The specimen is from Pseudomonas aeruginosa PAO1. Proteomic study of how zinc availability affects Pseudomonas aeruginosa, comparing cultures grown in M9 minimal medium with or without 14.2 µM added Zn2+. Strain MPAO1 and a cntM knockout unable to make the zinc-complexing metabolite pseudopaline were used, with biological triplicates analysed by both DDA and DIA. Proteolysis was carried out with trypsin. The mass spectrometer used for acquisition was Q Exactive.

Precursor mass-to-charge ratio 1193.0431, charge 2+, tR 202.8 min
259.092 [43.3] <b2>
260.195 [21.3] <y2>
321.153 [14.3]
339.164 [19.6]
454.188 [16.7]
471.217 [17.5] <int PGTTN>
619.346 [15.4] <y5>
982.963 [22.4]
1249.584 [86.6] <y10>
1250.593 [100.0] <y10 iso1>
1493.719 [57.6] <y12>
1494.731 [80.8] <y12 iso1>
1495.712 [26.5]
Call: EEYPGTTNPFPWMSEIMDLK (probable, 90%)
Calculated monoisotopic mass: 2384.0705 Da
Intensity explained: 81%
Cleavages seen: 5 of 19
From protein: Ribonucleoside-diphosphate reductase subunit beta (nrdB, Q9I4I2)
Position in protein: 374-393
Species: Pseudomonas aeruginosa
Precursor neutral mass: 2384.072 Da